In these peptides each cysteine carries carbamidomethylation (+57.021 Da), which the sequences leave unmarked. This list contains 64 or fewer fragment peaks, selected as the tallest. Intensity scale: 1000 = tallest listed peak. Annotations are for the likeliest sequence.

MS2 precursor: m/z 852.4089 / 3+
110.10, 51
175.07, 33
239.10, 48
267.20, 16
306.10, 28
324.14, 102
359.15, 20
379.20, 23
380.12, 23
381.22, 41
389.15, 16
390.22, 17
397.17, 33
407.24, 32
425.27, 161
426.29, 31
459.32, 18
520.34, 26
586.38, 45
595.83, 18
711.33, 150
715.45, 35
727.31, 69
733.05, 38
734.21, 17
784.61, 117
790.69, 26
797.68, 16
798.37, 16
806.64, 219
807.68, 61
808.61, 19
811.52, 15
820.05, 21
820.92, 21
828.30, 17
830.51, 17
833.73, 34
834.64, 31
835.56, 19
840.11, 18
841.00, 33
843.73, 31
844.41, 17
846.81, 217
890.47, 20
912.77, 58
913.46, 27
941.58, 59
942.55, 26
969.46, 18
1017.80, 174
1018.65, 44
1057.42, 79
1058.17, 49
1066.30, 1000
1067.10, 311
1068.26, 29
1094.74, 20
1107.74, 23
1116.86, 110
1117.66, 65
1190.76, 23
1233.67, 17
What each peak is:
immonium H	110.10
y1	175.07
b3-H2O	306.10
b3	324.14
b4-H2O	407.24
b4	425.27
b4 M+1	426.29
y5	586.38
y18³⁺	711.33
y6	715.45
y12-H2O²⁺	733.05
y20-H2O³⁺	784.61
y13²⁺	806.64
prec-H2O³⁺	846.81
y8	941.58
y8 M+1	942.55
y17²⁺	1017.80
y18²⁺	1066.30
y19-H2O²⁺	1107.74
y19²⁺	1116.86
Suggested sequence: GEHTPPLPDERQQEPEEPVSQR
Estimated probability: 0.99
Modifications: none; Molecular formula: C107H167N33O40; Theoretical neutral mass: 2554.2048 Da; Mass error: +0.0 ppm; Intensity explained: 63%; Order taken from the database: G1-H3, P6-D9, E10-E14, P15-E16, P18-Q21

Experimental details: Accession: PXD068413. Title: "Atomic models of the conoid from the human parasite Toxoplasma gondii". The sample analysed here came from Toxoplasma gondii. The peptides come from proteins digested with trypsin. The measurements were made on Orbitrap Eclipse. Fragment tolerance: 0.5 m/z.